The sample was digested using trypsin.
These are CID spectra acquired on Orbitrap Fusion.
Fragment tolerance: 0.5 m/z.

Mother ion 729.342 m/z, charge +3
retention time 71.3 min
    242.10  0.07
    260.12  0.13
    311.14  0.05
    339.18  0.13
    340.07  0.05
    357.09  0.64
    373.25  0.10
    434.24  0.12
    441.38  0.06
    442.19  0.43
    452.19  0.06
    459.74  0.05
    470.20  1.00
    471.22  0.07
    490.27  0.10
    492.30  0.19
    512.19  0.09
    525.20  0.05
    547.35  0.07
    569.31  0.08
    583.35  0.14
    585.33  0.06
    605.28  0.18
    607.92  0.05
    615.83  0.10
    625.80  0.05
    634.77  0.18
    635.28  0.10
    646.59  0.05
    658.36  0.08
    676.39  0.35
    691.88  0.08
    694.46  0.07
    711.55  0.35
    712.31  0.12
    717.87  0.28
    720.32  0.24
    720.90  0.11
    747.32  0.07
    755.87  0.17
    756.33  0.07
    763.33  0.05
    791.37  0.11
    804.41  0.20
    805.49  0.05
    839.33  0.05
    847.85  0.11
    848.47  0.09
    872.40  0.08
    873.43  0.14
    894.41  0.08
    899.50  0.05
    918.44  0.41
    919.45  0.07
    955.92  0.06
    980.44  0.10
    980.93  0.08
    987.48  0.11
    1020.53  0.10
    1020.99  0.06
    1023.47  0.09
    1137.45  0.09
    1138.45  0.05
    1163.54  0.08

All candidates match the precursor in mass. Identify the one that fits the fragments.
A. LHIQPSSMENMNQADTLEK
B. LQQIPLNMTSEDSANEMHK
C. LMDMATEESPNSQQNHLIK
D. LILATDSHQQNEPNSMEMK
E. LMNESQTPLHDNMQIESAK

(A)
Tally of matched b and y ions: 27 for A, 4 for B, 4 for C, 5 for D and 6 for E.

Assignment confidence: 0.99
Peaks accounted for:
mz,ion
339.18,b6++ or y6++
459.74,y8++
490.27,y4
492.30,b4
512.19,b9++
525.20,y9++
569.31,b10++
605.28,y5
625.80,b11-H2O++
634.77,b11++
658.36,b6-H2O or y6-H2O
676.39,y6 or b6
755.87,y13++ or b13++
763.33,b7
791.37,b14++
804.41,y7
805.49,y7 13C
847.85,y15++
894.41,b8
899.50,b16++
918.44,y8
919.45,y8 13C
955.92,b17++
1020.53,b18++
1023.47,b9
1137.45,b10
1138.45,b10 13C
1163.54,y10